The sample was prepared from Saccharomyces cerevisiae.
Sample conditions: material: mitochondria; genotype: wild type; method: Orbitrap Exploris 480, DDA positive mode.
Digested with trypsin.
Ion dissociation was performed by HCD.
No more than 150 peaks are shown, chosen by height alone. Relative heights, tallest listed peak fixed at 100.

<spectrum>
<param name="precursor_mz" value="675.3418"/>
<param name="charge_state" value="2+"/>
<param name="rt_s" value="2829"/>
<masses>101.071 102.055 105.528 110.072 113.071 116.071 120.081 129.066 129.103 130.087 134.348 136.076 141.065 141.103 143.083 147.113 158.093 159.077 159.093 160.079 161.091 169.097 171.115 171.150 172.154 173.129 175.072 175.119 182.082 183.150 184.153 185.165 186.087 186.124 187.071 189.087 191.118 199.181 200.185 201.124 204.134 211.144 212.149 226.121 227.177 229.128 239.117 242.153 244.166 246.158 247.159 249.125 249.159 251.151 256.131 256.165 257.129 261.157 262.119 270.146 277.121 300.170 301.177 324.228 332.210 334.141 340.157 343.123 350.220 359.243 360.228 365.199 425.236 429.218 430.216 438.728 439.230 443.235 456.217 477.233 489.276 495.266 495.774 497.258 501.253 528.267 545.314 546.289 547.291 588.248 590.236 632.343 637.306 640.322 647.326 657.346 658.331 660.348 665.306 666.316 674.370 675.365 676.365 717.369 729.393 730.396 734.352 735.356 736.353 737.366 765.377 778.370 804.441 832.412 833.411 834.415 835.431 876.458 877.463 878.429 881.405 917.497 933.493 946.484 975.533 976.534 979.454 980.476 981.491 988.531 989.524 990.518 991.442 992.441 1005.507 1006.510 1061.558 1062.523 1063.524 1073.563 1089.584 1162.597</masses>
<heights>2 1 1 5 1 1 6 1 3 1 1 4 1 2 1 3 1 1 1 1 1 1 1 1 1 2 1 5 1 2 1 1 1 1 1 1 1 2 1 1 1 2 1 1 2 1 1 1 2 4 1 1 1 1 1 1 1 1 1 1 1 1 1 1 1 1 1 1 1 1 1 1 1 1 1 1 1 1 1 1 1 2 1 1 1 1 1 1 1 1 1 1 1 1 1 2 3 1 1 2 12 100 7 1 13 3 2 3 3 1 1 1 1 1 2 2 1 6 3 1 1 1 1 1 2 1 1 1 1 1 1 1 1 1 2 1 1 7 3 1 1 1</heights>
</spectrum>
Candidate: SSIGEFPSADALR 0.99
Modified residues: none
Calculated monoisotopic mass: 1348.6623 Da
Bonds covered: 9 of 12
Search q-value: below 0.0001
From protein: Protein ARG5,6, mitochondrial (ARG5,6, Q01217)
Location: 358-370
Protein's organism: Saccharomyces cerevisiae
Residues the ladder does not order: A9-D10, A11-L12
Peak identities: 102.055: imm E | 120.081: imm F | 158.093: y1-17 | 175.072: b2 | 175.119: y1 | 256.131: int(PSA) | 270.146: b3-18 | 334.141: int(GEF) | 359.243: y3 | 365.199: y7^2 | 430.216: y8-17^2 | 438.728: y8^2 | 439.230: y8^2 iso1 | 456.217: b5-18 | 545.314: y5 | 632.343: y6 | 729.393: y7 | 730.396: y7 iso1 | 876.458: y8 | 877.463: y8 iso1 | 991.442: b10 | 992.441: b10 iso1 | 1005.507: y9 | 1006.510: y9 iso1 | 1062.523: y10 | 1063.524: y10 iso1